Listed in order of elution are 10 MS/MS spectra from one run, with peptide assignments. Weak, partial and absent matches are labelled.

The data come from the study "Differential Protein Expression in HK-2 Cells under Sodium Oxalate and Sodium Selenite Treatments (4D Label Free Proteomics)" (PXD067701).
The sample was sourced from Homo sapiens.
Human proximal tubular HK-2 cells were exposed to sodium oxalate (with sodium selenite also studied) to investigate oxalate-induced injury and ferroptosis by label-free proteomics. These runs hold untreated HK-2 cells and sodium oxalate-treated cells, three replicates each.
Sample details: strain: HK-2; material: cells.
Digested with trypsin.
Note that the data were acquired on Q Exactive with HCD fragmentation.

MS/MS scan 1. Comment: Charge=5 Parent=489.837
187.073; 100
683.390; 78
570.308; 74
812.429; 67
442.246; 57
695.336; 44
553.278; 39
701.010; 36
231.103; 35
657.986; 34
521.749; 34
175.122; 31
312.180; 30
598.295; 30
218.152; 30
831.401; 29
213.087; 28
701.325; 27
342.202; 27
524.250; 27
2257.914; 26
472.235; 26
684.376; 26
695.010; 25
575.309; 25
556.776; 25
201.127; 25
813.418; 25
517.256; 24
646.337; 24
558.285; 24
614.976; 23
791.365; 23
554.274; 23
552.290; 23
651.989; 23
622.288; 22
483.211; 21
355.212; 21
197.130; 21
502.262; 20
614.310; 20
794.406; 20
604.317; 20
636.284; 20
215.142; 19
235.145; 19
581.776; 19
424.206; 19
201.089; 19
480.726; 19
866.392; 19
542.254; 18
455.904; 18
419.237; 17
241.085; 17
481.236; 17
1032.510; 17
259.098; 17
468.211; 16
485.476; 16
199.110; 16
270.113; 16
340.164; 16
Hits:
1) GEGTEEAEC(+57.02)KKDDALELQSHAK [90%]
Modifications: carbamidomethylation on C9
Intensity explained: 37%
Ion assignments: 187.073 b2; 201.127 y2-NH3; 218.152 y2; 342.202 y6²⁺; 355.212 y3; 442.246 y4; 552.290 y5-H2O; 553.278 y5-NH3; 570.308 y5; 614.976 y16³⁺; 657.986 y17³⁺; 683.390 y6; 701.010 y18³⁺; 812.429 y7; 813.418 y14-NH3²⁺

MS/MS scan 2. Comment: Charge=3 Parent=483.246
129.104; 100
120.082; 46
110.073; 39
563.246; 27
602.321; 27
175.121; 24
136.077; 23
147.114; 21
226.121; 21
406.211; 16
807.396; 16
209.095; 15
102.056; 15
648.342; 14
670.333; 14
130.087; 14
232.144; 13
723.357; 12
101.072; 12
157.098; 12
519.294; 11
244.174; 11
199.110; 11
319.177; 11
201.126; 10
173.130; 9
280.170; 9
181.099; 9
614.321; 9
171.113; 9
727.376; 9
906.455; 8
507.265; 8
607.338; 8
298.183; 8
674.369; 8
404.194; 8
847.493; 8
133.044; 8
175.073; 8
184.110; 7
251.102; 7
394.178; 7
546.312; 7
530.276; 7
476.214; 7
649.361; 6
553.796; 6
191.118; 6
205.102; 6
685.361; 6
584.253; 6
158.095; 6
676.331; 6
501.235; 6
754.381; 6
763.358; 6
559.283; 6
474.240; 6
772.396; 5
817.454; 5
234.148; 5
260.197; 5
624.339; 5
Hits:
1) KADEGLASLSEDGR [99%]
Modifications: none
Intensity explained: 17%
Ion assignments: 102.056 immonium E; 158.095 y1-NH3; 175.121 y1; 232.144 y2; 474.240 y9²⁺; 476.214 y4; 501.235 b5; 563.246 y5; 614.321 b6; 676.331 y6; 685.361 b7; 754.381 b8-H2O; 763.358 y7; 772.396 b8

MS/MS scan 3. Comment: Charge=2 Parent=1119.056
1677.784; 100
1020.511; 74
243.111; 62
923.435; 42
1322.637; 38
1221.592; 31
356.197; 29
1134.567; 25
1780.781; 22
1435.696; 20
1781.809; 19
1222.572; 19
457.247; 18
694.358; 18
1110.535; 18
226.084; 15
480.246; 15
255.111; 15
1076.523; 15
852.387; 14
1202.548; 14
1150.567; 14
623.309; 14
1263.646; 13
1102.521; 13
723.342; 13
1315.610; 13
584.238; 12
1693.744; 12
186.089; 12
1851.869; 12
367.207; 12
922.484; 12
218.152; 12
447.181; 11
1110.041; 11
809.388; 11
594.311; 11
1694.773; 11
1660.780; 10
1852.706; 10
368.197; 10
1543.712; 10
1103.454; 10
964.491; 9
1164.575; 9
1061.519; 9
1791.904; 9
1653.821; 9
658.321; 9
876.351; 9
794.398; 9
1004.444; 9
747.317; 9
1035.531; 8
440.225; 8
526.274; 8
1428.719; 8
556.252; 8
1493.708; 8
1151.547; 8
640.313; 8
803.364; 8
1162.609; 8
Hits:
1) DGHHHYEGAVVILDAGAQYGK [99%]
Modifications: none
Intensity explained: 21%
Ion assignments: 367.207 y3; 447.181 b4; 584.238 b5; 623.309 y6; 658.321 b12²⁺; 694.358 y7; 809.388 y8; 876.351 b7; 922.484 y9; 964.491 y18²⁺; 1035.531 y10; 1061.519 y20²⁺; 1103.454 b10; 1110.041 prec-H2O²⁺; 1110.535 prec-NH3²⁺; 1202.548 b11; 1315.610 b12; 1428.719 b13; 1543.712 b14; 1653.821 y16

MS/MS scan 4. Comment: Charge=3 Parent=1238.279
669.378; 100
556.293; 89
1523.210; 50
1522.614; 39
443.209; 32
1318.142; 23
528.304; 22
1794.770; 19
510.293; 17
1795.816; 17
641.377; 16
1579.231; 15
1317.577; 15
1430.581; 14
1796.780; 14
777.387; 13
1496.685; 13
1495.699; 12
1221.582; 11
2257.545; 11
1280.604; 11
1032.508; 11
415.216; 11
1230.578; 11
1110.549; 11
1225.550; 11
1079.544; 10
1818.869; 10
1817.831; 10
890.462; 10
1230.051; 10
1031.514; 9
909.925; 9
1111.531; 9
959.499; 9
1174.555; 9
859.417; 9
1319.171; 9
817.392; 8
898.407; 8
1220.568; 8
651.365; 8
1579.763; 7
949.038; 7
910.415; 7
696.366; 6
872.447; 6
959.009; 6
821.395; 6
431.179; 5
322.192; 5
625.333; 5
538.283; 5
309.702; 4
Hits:
1) SFAHLLPSPEPSPEGSYVGQHSQGLGGHYADSYLK [90%]
Modifications: none
Intensity explained: 45%
Ion assignments: 443.209 b4; 510.293 y4; 538.283 b5-H2O; 556.293 b5; 641.377 a6; 651.365 b6-H2O; 669.378 b6; 696.366 y6; 817.392 b16²⁺; 859.417 y7; 1032.508 b20-NH3²⁺; 1079.544 b10; 1225.550 y23²⁺; 1280.604 y12; 1495.699 y14; 1579.231 y30²⁺; 1817.831 y17

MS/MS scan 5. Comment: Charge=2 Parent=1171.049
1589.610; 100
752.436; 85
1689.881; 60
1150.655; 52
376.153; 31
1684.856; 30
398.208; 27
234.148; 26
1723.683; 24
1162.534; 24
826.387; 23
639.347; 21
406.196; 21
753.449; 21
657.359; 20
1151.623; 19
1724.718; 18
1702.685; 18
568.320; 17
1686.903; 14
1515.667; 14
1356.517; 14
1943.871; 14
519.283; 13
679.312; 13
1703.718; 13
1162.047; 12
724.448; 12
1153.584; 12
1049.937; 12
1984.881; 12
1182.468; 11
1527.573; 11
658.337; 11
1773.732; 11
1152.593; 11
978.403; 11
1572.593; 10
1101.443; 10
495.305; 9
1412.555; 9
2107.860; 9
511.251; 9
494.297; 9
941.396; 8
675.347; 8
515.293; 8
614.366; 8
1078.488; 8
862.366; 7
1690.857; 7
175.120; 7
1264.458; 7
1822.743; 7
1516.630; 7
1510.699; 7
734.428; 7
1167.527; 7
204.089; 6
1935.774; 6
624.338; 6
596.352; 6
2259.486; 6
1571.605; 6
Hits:
1) KGPDGLALPNNYC(+57.02)DFC(+57.02)LGDSK [99%]
Modifications: carbamidomethylation on C13 and carbamidomethylation on C16
Intensity explained: 44%
Ion assignments: 234.148 y2; 398.208 b4; 406.196 y4; 519.283 y5; 568.320 b6; 639.347 b7; 679.312 y6; 734.428 b8-H2O; 752.436 b8; 826.387 y7; 941.396 y8; 1078.488 y19²⁺; 1101.443 y9; 1162.047 prec-H2O²⁺; 1162.534 prec-NH3²⁺; 1515.667 b14; 1571.605 y13-H2O; 1572.593 y13-NH3; 1589.610 y13; 1773.732 y15; 1943.871 y17

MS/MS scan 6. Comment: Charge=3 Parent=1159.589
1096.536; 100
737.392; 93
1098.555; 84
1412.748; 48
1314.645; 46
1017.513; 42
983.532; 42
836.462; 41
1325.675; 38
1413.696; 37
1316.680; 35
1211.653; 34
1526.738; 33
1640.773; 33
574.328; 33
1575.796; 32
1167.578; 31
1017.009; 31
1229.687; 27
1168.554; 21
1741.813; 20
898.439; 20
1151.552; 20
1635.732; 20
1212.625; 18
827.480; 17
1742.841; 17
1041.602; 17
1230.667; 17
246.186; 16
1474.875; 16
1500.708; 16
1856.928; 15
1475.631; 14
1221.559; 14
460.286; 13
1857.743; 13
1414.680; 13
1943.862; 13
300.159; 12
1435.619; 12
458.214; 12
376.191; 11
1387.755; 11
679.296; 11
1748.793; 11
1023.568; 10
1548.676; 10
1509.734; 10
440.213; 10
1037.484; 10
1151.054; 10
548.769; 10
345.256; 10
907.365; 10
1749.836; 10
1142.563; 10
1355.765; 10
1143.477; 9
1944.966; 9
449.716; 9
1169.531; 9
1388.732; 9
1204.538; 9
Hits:
1) KLQAETGVTISQVDEETFSVFAPTPSAMHEAR [90%]
Modifications: none
Intensity explained: 23%
Ion assignments: 449.716 y8²⁺; 548.769 y10²⁺; 827.480 b8; 898.439 y8; 1023.568 b10-H2O; 1041.602 b10; 1096.536 y10; 1167.578 y11; 1314.645 y12; 1355.765 b13; 1413.696 y13; 1500.708 y14; 1509.734 y28-H2O²⁺

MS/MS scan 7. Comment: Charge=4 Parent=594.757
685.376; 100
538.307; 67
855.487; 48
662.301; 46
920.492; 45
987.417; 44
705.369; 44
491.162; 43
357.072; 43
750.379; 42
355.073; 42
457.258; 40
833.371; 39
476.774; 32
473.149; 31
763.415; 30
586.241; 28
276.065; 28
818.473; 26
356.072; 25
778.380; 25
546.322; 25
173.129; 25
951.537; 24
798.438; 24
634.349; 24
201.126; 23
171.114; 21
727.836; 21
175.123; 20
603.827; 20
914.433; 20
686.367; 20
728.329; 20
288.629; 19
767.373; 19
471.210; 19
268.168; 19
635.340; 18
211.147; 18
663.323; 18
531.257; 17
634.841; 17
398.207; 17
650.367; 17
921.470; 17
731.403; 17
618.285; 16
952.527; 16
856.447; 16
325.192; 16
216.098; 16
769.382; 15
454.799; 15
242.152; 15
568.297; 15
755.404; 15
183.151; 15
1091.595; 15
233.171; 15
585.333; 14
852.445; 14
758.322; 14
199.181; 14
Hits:
1) DC(+57.02)NTIC(+57.02)GTMFDFFTHMHNK [90%]
Modifications: carbamidomethylation on C2 and carbamidomethylation on C6
Intensity explained: 14%
Ion assignments: 276.065 b2; 398.207 y3; 473.149 b4-H2O; 491.162 b4; 531.257 y8²⁺; 662.301 y10²⁺; 767.373 y6; 914.433 y7

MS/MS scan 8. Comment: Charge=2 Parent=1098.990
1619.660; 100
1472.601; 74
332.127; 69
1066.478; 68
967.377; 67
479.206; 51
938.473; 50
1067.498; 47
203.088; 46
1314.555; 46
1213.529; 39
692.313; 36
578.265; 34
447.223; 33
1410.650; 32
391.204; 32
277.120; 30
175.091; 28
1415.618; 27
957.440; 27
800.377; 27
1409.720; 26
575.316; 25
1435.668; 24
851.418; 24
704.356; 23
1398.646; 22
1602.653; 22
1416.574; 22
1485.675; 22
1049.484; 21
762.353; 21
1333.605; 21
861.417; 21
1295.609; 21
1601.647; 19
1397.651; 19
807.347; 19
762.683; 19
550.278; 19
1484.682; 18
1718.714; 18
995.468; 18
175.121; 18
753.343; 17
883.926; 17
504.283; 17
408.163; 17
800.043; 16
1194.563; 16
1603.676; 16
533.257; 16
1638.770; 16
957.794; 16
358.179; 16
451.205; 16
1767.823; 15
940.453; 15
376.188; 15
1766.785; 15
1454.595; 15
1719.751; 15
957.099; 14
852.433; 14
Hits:
1) AMEFVFGTTFVC(+57.02)DNMDNAK [99%]
Modifications: carbamidomethylation on C12
Intensity explained: 45%
Ion assignments: 175.091 a2; 203.088 b2; 332.127 b3; 358.179 int. EFV-H2O; 376.188 int. EFV; 408.163 int. MEF; 447.223 y4; 451.205 a4; 479.206 b4; 578.265 b5; 692.313 y6; 807.347 y7; 967.377 y8; 1213.529 y10; 1314.555 y11; 1415.618 y12; 1454.595 y13-H2O; 1472.601 y13; 1601.647 b14-H2O; 1602.653 b14-NH3; 1619.660 b14

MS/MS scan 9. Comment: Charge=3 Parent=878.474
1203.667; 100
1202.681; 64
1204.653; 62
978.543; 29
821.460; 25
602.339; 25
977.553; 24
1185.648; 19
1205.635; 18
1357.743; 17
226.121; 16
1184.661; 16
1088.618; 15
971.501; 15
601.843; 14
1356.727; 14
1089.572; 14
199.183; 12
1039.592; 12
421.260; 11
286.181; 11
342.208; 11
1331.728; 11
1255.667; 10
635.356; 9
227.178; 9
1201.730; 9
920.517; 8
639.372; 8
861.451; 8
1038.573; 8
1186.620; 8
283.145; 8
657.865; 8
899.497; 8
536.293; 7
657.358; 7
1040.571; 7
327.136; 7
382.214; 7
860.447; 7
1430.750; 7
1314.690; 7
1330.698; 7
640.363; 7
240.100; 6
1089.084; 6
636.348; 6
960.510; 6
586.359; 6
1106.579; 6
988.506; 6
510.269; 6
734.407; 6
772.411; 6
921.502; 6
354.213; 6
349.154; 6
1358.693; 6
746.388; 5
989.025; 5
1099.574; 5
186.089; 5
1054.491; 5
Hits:
1) EQSISLMSVGFLLEKPDEAVVWR [60%]
Ion assignments: 240.100 b2-H2O; 327.136 b3-H2O; 971.501 y8; 988.506 y17²⁺; 1099.574 y9

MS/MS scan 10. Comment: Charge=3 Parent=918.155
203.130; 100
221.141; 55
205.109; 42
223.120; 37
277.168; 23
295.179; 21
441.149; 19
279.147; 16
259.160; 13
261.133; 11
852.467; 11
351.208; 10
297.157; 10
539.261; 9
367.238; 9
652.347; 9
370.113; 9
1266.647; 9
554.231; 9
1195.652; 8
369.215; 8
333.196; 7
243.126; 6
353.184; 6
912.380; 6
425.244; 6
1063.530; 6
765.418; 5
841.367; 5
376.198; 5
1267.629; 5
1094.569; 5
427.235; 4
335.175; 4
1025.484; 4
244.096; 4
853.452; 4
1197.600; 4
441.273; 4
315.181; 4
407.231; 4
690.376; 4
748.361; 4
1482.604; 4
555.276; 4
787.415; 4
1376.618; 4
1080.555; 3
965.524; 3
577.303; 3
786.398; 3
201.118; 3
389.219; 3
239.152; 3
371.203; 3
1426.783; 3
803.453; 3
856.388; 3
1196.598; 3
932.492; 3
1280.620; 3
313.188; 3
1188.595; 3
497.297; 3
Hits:
1) YSAAIALLEPAGSEIADDLSILYSNR [90%]
Modifications: none
Intensity explained: 12%
Ion assignments: 376.198 y3; 539.261 y4; 577.303 b6; 652.347 y5; 690.376 b7; 765.418 y6; 803.453 b8; 852.467 y7; 932.492 b9; 965.524 y8; 1063.530 y9-NH3; 1080.555 y9; 1266.647 y11